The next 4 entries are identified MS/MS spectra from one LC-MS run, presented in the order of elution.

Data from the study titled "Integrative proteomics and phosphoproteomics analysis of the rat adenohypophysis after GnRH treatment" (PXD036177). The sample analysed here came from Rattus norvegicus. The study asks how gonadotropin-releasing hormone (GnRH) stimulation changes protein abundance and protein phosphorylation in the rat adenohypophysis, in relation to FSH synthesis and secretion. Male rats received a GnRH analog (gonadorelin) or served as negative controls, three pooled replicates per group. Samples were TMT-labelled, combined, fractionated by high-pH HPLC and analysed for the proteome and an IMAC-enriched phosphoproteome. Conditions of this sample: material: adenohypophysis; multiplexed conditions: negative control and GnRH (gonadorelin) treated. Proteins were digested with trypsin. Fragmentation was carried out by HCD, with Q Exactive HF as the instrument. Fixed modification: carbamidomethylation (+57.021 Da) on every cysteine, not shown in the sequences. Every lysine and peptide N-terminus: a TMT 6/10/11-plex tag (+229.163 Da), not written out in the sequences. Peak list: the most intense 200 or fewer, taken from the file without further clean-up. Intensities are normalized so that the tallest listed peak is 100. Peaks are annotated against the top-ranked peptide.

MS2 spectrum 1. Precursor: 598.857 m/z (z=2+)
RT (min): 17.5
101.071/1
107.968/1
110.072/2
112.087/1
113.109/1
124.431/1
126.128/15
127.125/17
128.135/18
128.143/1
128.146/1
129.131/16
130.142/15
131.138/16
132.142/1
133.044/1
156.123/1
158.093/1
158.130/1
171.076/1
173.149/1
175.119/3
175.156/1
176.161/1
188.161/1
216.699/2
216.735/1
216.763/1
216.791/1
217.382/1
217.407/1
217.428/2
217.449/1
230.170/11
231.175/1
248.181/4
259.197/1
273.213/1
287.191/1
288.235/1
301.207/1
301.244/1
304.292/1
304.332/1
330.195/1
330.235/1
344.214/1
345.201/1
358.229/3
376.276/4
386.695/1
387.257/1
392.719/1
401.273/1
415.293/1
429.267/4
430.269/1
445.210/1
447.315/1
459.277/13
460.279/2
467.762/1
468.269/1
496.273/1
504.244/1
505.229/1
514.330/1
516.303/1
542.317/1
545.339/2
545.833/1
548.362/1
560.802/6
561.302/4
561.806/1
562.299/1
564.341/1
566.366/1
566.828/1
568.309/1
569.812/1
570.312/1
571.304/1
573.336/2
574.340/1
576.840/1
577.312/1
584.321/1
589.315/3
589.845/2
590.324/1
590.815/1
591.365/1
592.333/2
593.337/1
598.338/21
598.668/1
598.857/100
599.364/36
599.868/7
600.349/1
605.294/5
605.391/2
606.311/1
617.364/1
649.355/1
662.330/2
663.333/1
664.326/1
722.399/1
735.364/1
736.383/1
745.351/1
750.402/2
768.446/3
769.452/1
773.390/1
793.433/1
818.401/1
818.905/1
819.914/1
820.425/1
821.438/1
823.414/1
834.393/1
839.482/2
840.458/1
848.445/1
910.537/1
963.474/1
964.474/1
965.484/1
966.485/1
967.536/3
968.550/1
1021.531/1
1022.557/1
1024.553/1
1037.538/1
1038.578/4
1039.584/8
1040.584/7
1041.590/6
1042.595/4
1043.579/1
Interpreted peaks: y1 +K (376.276), y2 +A (447.315), y3 +T (548.362), y4 +G (605.391), y5 +Y (768.446), y6 +A (839.482), y7 +A (910.537), b1 +G (287.191), b2 +A (358.229), b3 +A (429.267), b4 +Y (592.333), b5 +G (649.355), b6 +T (750.402), b7 +A (821.438), a1 (259.197), a2 (330.235), a3 (401.273), precursor-H2O²⁺ (589.845), precursor²⁺ (598.857), cleaved tag (230.170), reporter ion (126.128), reporter ion (127.125), reporter ion (128.135), reporter ion (128.143), reporter ion (129.131), reporter ion (130.142), reporter ion (131.138), reporter ion isotope (132.142), cleaved tag isotope (231.175), b3 isotope (430.269), b4 isotope (593.337), precursor²⁺ isotope (599.364), precursor²⁺ 2nd isotope (599.868), y5 isotope (769.452)
Potential peptides:
1. GAAYGTAK, probability 99%
Calculated monoisotopic mass: 1195.6967 Da
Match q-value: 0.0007
Peptide ends: one end was not made by the enzyme

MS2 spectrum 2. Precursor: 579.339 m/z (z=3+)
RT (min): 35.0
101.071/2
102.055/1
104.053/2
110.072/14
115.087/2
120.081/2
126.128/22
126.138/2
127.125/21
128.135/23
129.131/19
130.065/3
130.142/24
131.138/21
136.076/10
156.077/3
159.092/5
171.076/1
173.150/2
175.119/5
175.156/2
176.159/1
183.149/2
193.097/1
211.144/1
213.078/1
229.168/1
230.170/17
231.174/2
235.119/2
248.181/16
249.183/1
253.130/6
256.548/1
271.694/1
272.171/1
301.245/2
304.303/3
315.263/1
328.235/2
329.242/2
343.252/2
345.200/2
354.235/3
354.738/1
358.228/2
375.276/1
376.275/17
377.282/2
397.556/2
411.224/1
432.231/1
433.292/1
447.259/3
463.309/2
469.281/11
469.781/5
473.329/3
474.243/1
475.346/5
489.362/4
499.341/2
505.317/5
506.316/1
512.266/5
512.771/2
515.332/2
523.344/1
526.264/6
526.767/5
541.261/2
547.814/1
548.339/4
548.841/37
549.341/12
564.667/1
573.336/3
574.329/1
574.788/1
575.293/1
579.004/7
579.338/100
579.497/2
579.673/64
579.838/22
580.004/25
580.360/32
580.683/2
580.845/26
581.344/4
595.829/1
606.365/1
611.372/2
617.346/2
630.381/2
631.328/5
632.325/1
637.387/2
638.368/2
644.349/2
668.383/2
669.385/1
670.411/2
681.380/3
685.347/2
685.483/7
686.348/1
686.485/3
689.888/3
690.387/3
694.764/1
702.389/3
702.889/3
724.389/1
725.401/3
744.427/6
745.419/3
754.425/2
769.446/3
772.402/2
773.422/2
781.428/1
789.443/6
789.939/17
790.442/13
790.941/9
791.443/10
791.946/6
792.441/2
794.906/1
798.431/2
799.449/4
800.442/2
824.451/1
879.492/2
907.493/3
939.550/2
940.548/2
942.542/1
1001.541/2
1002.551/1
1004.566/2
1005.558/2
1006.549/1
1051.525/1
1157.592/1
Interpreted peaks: y1 +K (376.275), y2 +V (475.346), y4 +PI (685.483), y6²⁺ +TE(na) (469.281), y10²⁺ (689.888), b1 +Q (358.228), b4 +LQA (670.411), b5 +E (799.449), b7 +TE(na) (1051.525), y10-NH3²⁺ (681.380), precursor-H2O³⁺ (573.336), precursor³⁺ (579.338), immonium Q (101.071), immonium E (102.055), cleaved tag (230.170), reporter ion (126.128), reporter ion (127.125), reporter ion (128.135), reporter ion (129.131), reporter ion (130.142), reporter ion (131.138), cleaved tag isotope (231.174), y1 isotope (377.282), y6²⁺ isotope (469.781), precursor³⁺ isotope (579.673), precursor³⁺ 2nd isotope (580.004), y4 isotope (686.485), y10²⁺ isotope (690.387)
Potential peptides:
1. QLQAETEPIVK with a sodium ion in place of a proton (+21.982 Da) (unlocalised), probability 90%

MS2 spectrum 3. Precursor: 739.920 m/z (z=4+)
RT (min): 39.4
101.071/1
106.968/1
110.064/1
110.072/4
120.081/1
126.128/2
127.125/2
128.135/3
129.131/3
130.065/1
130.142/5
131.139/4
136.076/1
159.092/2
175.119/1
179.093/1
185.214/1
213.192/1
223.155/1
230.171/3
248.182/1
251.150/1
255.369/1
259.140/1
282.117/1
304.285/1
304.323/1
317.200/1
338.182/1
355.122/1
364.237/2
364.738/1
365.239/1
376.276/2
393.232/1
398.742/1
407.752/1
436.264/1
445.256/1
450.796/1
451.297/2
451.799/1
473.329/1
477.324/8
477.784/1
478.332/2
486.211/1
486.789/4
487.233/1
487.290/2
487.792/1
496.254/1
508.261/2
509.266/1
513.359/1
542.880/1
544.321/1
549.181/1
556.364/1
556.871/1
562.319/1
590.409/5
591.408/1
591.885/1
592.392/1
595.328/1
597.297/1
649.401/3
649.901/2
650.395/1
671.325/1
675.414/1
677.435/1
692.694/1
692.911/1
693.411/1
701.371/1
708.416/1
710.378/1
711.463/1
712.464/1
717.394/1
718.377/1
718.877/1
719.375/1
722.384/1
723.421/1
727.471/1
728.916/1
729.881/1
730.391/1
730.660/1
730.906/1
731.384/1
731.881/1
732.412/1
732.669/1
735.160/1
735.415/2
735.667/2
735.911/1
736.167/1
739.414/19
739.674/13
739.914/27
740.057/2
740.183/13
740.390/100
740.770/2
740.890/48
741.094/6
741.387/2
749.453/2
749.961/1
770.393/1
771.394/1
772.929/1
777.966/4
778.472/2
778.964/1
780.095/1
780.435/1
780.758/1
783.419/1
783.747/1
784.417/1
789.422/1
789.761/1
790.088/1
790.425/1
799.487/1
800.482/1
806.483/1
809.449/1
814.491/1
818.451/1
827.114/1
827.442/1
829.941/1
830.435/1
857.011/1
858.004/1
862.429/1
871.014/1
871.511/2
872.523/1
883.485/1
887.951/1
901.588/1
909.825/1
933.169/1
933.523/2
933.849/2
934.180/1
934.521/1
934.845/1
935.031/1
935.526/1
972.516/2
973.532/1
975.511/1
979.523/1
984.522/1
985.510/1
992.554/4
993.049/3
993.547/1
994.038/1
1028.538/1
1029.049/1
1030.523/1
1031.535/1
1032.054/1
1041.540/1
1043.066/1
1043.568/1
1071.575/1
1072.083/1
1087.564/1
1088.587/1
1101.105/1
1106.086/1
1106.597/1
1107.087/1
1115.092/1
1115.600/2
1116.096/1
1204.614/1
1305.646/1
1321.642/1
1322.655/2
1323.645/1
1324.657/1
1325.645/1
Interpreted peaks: y1 +K (376.276), y2 +T (477.324), y3 +I (590.409), y4 +H (727.471), y4²⁺ (364.237), y5 +S (814.491), y5²⁺ (407.752), y6 +G (871.511), y6²⁺ (436.264), y7²⁺ +T (486.789), y10²⁺ +WQD (701.371), y11²⁺ +G (729.881), y13²⁺ +SL (829.941), y16²⁺ +IAD (979.523), b1 +S (317.200), b2 +Q (445.256), b3 +V (544.321), b4 +K (901.588), b4²⁺ (451.297), b6²⁺ +PI (556.364), b7²⁺ +A (591.885), b8²⁺ +D (649.401), b9²⁺ +S (692.911), b10²⁺ +L (749.453), b11²⁺ +G (777.966), b12²⁺ +W (871.014), b14²⁺ +QD (992.554), b15²⁺ +T (1043.066), b16²⁺ +G (1071.575), b17²⁺ +S (1115.092), b18³⁺ +H (789.422), b19³⁺ +I (827.114), y5-H2O²⁺ (398.742), y7-H2O²⁺ (477.784), b17-H2O²⁺ (1106.086), b17-NH3²⁺ (1106.597), precursor-H2O⁴⁺ (735.160), precursor-NH3⁴⁺ (735.415), internal HI-CO (223.155), internal HI (251.150), internal GSH (282.117), internal SHI (338.182), immonium Q (101.071), immonium H (110.072), immonium W (159.092), cleaved tag (230.171), reporter ion (126.128), reporter ion (127.125), reporter ion (128.135), reporter ion (129.131), reporter ion (130.142), reporter ion (131.139), y4²⁺ isotope (364.738), y4²⁺ 2nd isotope (365.239), b4²⁺ isotope (451.799), y2 isotope (478.332), y7²⁺ isotope (487.290), y7²⁺ 2nd isotope (487.792), b6²⁺ isotope (556.871), y3 isotope (591.408), b7²⁺ isotope (592.392), b8²⁺ isotope (649.901), b9²⁺ isotope (693.411), precursor-NH3⁴⁺ isotope (735.667), precursor-NH3⁴⁺ 2nd isotope (735.911), precursor-NH3⁴⁺ 3rd isotope (736.167), b10²⁺ isotope (749.961), b11²⁺ isotope (778.472), b18³⁺ isotope (789.761), b19³⁺ isotope (827.442), y13²⁺ isotope (830.435), b14²⁺ isotope (993.049), b14²⁺ 2nd isotope (993.547), b15²⁺ isotope (1043.568), b16²⁺ isotope (1072.083), b17²⁺ isotope (1115.600), b17²⁺ 2nd isotope (1116.096)
Potential peptides:
1. SQVKPIADSLGWQDTGSHITK with an M+1 precursor, probability 99%
Calculated monoisotopic mass: 2954.6434 Da
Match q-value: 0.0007

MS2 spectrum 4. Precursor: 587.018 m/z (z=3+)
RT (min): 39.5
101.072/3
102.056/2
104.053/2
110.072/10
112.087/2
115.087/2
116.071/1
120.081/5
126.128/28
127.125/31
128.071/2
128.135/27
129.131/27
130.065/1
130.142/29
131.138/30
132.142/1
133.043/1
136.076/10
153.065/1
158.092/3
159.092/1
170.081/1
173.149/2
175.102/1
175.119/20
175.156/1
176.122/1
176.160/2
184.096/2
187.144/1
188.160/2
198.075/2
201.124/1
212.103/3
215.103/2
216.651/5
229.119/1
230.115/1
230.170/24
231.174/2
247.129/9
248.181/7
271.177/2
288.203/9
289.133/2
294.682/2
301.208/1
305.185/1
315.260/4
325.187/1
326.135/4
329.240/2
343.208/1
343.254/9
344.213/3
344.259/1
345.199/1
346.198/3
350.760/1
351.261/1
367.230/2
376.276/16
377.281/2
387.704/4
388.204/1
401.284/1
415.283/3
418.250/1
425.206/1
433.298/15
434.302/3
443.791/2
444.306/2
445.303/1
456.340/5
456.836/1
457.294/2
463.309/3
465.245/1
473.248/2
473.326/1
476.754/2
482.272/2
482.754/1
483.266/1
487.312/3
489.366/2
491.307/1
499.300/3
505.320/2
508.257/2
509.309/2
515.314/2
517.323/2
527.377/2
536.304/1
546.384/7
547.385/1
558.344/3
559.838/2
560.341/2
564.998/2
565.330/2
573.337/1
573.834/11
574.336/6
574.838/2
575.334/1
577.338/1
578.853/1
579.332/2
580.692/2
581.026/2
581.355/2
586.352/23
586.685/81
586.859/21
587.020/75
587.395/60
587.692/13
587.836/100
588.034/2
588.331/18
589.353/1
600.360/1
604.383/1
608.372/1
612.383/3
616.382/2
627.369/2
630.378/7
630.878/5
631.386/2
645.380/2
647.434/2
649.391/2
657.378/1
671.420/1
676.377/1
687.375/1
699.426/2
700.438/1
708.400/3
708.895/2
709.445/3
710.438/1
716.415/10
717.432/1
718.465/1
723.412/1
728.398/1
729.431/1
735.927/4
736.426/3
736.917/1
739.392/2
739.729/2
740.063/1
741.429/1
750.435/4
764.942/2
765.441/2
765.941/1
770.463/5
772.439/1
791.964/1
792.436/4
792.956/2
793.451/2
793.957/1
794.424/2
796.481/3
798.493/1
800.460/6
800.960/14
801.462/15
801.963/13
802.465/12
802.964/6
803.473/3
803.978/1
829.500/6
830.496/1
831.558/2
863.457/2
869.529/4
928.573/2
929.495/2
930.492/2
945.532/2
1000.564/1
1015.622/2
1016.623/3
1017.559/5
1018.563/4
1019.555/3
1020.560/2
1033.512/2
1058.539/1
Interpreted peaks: y1 +R (175.119), y2 +L (288.203), y4 +PN (499.300), y5 +I (612.383), y6 +E (741.429), y8 +GM (929.495), y8²⁺ (465.245), y9 +E (1058.539), y10²⁺ +K (708.400), b1 +I (343.254), b2²⁺ +K (350.760), b3²⁺ +E (415.283), b4²⁺ +G (443.791), b5²⁺ +M (509.309), b6²⁺ +E (573.834), b7²⁺ +I (630.378), b9²⁺ +PN (735.927), y1-NH3 (158.092), y2-NH3 (271.177), y4-NH3 (482.272), y6-H2O (723.412), a1 (315.260), precursor³⁺ (586.685), internal IPN (325.187), immonium E (102.056), immonium M (104.053), immonium R-NH3 (112.087), cleaved tag (230.170), reporter ion (126.128), reporter ion (127.125), reporter ion (128.135), reporter ion (129.131), reporter ion (130.142), reporter ion (131.138), reporter ion isotope (132.142), y1 isotope (176.122), cleaved tag isotope (231.174), b1 isotope (344.259), b2²⁺ isotope (351.261), b6²⁺ isotope (574.336), b6²⁺ 2nd isotope (574.838), b6²⁺ 3rd isotope (575.334), precursor³⁺ isotope (587.020), b7²⁺ isotope (630.878), b7²⁺ 2nd isotope (631.386), b9²⁺ isotope (736.426), y8 isotope (930.492)
Potential peptides:
1. IKEGMEIPNLR with an M+1 precursor, probability 99%
Calculated monoisotopic mass: 1757.0275 Da
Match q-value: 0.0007